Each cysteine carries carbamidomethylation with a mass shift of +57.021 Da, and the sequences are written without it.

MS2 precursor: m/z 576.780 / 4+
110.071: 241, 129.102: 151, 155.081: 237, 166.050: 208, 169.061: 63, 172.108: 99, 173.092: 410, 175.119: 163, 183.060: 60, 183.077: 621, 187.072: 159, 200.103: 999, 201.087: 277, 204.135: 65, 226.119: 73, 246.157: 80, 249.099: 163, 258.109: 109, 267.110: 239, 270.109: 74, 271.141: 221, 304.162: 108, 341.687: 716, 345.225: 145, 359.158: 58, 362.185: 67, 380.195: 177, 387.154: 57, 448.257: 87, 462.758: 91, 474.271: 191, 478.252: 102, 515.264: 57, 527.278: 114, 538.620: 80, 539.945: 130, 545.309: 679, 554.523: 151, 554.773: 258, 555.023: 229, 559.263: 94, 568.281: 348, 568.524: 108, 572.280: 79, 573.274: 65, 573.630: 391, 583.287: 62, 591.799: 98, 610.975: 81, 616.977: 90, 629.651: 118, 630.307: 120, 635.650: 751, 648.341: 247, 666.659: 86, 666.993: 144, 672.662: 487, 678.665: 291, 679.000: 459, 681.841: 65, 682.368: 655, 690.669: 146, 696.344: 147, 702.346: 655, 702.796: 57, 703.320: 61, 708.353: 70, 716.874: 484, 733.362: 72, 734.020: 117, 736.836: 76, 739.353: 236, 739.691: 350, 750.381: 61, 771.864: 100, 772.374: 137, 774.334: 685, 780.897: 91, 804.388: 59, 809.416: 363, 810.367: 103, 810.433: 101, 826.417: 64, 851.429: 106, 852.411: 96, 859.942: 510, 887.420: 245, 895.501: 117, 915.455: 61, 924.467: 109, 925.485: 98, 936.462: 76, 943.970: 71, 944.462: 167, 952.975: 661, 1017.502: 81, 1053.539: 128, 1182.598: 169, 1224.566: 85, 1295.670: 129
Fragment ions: 175.119: y1 | 246.157: y2 | 345.225: y3 | 474.271: y4 | 545.309: y5 | 682.368: y6 | 341.687: y6(2+) | 462.758: y8(2+) | 1053.539: y9 | 527.278: y9(2+) | 1182.598: y10 | 591.799: y10(2+) | 1295.670: y11 | 648.341: y11(2+) | 716.874: y12(2+) | 478.252: y12(3+) | 780.897: y13(2+) | 809.416: y14(2+) | 539.945: y14(3+) | 859.942: y15(2+) | 573.630: y15(3+) | 924.467: y16(2+) | 952.975: y17(2+) | 635.650: y17(3+) | 1017.502: y18(2+) | 678.665: y18(3+) | 702.346: y19(3+) | 200.103: b2 | 271.141: b3 | 583.287: y10-17(2+) | 708.353: y12-17(2+) | 851.429: y15-17(2+) | 915.455: y16-18(2+) | 943.970: y17-18(2+) | 944.462: y17-17(2+) | 183.077: b2-17 | 172.108: a2 | 572.280: precursor-18(4+) | 169.061: internal EG-18 | 173.092: internal AE-28 | 187.072: internal EG | 201.087: internal AE | 258.109: internal AEG | 362.185: internal HLE-18 | 380.195: internal HLE | 387.154: internal AEGE | 110.071: imm. H | 679.000: y18(3+)+i
Likeliest peptide: AQAEGETGQHLEENKHAEVAR (prob. 0.99)
Theoretical neutral mass: 2303.0890 Da
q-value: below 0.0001
Neutral mass: 2303.091 Da
Order not fixed by the main ion series: A1-Q2, N14-K15

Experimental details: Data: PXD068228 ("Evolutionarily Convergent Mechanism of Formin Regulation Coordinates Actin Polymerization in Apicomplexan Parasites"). Origin (species): Toxoplasma gondii ME49. Proteolysis was carried out with trypsin. Instrument of acquisition: Orbitrap Eclipse.